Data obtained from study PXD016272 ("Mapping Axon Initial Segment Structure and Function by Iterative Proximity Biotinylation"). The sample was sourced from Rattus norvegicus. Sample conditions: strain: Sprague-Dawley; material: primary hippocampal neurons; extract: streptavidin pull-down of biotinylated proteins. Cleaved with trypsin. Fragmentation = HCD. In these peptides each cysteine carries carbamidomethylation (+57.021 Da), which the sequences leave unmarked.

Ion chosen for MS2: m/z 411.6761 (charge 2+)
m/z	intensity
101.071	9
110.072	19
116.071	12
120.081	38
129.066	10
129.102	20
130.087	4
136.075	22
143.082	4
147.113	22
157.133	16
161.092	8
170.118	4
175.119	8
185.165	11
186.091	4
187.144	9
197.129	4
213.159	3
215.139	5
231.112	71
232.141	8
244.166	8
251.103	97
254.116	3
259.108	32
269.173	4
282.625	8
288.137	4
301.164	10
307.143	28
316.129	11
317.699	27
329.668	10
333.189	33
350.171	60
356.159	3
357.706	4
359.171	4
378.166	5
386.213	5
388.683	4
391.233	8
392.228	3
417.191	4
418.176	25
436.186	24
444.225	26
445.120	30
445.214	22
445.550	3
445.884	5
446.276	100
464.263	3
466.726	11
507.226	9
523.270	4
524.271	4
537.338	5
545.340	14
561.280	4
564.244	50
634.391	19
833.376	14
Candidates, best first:
  [Gln->pyro-Glu]-QFGAECK, 99%
Chemical formula: C35H51N9O12S
Calculated mass: 821.3378 Da
Precursor error: -0.2 ppm
Explained intensity: 34%
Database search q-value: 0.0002
Observed mass: 821.338 Da
Stretches of unproven order: none
Peak identities:
ion	m/z
a2	231.112
y5	564.244
F immonium	120.081
b2	259.108
y2	307.143
y3-H2O	418.176
y3	436.186
y1	147.113
y1-H2O	129.102
b3	316.129
y4	507.226
Q immonium	101.071
y5++	282.625
y1-NH3	130.087
a3	288.137
y6++	356.159
y4++	254.116